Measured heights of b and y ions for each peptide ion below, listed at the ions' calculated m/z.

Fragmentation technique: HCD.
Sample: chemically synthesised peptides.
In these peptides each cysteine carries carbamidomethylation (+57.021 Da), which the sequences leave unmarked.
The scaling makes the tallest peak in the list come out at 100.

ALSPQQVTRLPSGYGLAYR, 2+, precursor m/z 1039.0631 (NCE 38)
m=175.119;h=55 = y1
m=185.128;h=22 = b2
m=272.160;h=10 = b3
m=338.182;h=10 = y2
m=409.219;h=8 = y3
m=497.272;h=2 = b5
m=522.303;h=2 = y4
m=579.325;h=13 = y5
m=625.330;h=3 = b6
m=626.844;h=2 = y11(2+)
m=677.367;h=7 = y12(2+)
m=724.399;h=6 = b7
m=726.902;h=5 = y13(2+)
m=742.388;h=3 = y6
m=778.415;h=5 = b15(2+)
m=790.931;h=4 = y14(2+)
m=799.410;h=9 = y7
m=886.442;h=12 = y8
m=903.487;h=22 = y16(2+)
m=947.003;h=10 = y17(2+)
m=981.548;h=22 = b9
m=983.495;h=100 = y9
m=1003.545;h=3 = y18(2+)
m=1094.632;h=9 = b10
m=1096.579;h=35 = y10
m=1555.823;h=2 = b15

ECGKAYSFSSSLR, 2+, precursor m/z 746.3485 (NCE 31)
m=175.119;h=14 = y1
m=288.203;h=3 = y2
m=290.081;h=17 = b2
m=347.102;h=5 = b3
m=375.235;h=4 = y3
m=462.267;h=7 = y4
m=475.197;h=4 = b4
m=546.234;h=17 = b5
m=549.299;h=17 = y5
m=573.301;h=10 = y10(2+)
m=601.812;h=19 = y11(2+)
m=681.827;h=26 = y12(2+)
m=696.367;h=20 = y6
m=709.297;h=8 = b6
m=783.400;h=69 = y7
m=796.329;h=1 = b7
m=943.398;h=1 = b8
m=946.463;h=84 = y8
m=1017.500;h=100 = y9
m=1030.430;h=1 = b9
m=1145.595;h=7 = y10
m=1202.616;h=26 = y11

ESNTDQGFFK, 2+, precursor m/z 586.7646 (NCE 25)
m=147.113;h=41 = y1
m=217.082;h=18 = b2
m=294.181;h=76 = y2
m=331.125;h=6 = b3
m=421.706;h=5 = y7(2+)
m=432.173;h=2 = b4
m=441.250;h=15 = y3
m=478.727;h=11 = y8(2+)
m=498.271;h=70 = y4
m=522.243;h=6 = y9(2+)
m=626.330;h=47 = y5
m=741.357;h=100 = y6
m=842.404;h=62 = y7
m=879.348;h=1 = b8
m=956.447;h=50 = y8
m=1043.479;h=9 = y9

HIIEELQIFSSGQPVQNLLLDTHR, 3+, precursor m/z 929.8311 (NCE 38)
m=175.119;h=90 = y1
m=207.116;h=5 = y3(2+)
m=251.150;h=56 = b2
m=312.178;h=10 = y2
m=321.172;h=5 = y5(2+)
m=364.234;h=23 = b3
m=368.205;h=11 = b6(2+)
m=413.226;h=99 = y3
m=432.235;h=8 = b7(2+)
m=488.777;h=9 = b8(2+)
m=493.277;h=22 = b4
m=528.253;h=44 = y4
m=622.320;h=70 = b5
m=641.337;h=38 = y5
m=653.367;h=6 = y11(2+)
m=717.397;h=8 = y12(2+)
m=735.404;h=56 = b6
m=754.421;h=48 = y6
m=863.462;h=100 = b7
m=867.505;h=25 = y7
m=906.474;h=20 = y16(2+)
m=976.546;h=63 = b8
m=981.548;h=38 = y8
m=1109.606;h=37 = y9
m=1123.615;h=17 = b9
m=1208.675;h=16 = y10
m=1305.727;h=100 = y11
m=1433.786;h=12 = y12
m=1490.807;h=8 = y13
m=1577.839;h=6 = y14

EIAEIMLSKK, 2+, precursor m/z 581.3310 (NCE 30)
m=147.113;h=40 = y1
m=243.134;h=32 = b2
m=275.208;h=7 = y2
m=314.171;h=16 = b3
m=362.240;h=20 = y3
m=424.749;h=4 = y7(2+)
m=460.268;h=39 = y8(2+)
m=475.324;h=24 = y4
m=516.810;h=4 = y9(2+)
m=606.364;h=50 = y5
m=719.448;h=45 = y6
m=848.491;h=35 = y7
m=919.528;h=100 = y8

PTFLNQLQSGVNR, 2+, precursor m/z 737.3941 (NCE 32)
m=175.119;h=14 = y1
m=199.108;h=46 = b2
m=289.162;h=13 = y2
m=346.176;h=49 = b3
m=388.230;h=5 = y3
m=445.252;h=18 = y4
m=459.260;h=19 = b4
m=508.268;h=3 = y9(2+)
m=532.284;h=46 = y5
m=564.810;h=2 = y10(2+)
m=573.303;h=13 = b5
m=638.344;h=4 = y11(2+)
m=660.342;h=63 = y6
m=701.362;h=13 = b6
m=773.426;h=65 = y7
m=814.446;h=6 = b7
m=901.485;h=47 = y8
m=942.504;h=2 = b8
m=1015.528;h=100 = y9
m=1128.612;h=47 = y10
m=1275.680;h=39 = y11
m=1376.728;h=17 = y12

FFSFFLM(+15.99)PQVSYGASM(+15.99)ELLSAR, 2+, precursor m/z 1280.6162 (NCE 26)
m=175.119;h=4 = y1
m=246.156;h=2 = y2
m=295.144;h=2 = b2
m=333.188;h=10 = y3
m=382.176;h=7 = b3
m=446.272;h=7 = y4
m=529.245;h=4 = b4
m=559.356;h=4 = y5
m=676.313;h=4 = b5
m=688.399;h=2 = y6
m=812.904;h=10 = y15(2+)
m=835.434;h=1 = y7
m=886.421;h=6 = y16(2+)
m=922.466;h=7 = y8
m=936.432;h=15 = b7
m=993.503;h=1 = y9
m=1050.525;h=16 = y10
m=1090.032;h=1 = y19(2+)
m=1161.544;h=3 = b9
m=1213.588;h=11 = y11
m=1260.612;h=5 = b10
m=1300.620;h=30 = y12
m=1347.644;h=1 = b11
m=1399.689;h=8 = y13
m=1527.747;h=1 = y14
m=1624.800;h=100 = y15
m=1771.835;h=11 = y16
m=1884.919;h=5 = y17

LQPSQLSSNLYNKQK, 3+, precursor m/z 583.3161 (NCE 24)
m=147.113;h=1 = y1
m=242.150;h=19 = b2
m=275.171;h=1 = y2
m=403.266;h=1 = y3
m=426.235;h=1 = b4
m=517.309;h=1 = y4
m=541.285;h=1 = y9(2+)
m=597.828;h=1 = y10(2+)
m=661.857;h=1 = y11(2+)
m=680.373;h=1 = y5
m=705.373;h=2 = y12(2+)
m=737.388;h=1 = b13(2+)
m=753.899;h=100 = y13(2+)
m=754.409;h=88 = b7
m=793.457;h=1 = y6
m=817.928;h=1 = y14(2+)
m=907.500;h=1 = y7
m=994.532;h=1 = y8
m=1081.564;h=1 = y9
m=1194.648;h=1 = y10